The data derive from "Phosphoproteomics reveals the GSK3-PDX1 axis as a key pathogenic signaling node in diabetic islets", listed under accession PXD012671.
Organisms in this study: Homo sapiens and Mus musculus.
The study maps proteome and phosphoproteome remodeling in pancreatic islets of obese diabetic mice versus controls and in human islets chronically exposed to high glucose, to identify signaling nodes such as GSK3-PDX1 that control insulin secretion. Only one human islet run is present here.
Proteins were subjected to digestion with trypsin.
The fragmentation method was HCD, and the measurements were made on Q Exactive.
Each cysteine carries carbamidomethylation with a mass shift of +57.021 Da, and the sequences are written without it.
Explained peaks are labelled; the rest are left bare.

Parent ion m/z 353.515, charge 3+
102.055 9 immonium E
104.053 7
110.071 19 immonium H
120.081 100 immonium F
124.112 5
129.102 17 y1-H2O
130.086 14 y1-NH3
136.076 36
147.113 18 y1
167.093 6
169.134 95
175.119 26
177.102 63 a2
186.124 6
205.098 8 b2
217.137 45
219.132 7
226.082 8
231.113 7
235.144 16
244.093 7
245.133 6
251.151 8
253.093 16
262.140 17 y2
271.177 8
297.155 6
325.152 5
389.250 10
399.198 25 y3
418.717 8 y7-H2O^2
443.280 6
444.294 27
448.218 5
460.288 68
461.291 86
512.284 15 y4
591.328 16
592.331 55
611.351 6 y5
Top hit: GFENVIHDK
Conf.: 0.99
Modifications: none | Theoretical neutral mass: 1057.5193 Da | Bonds covered: 6 of 8 | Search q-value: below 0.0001 | Species: Homo sapiens | Precursor neutral mass: 1057.523 Da | Residues the ladder does not order: G1-F2, E3-N4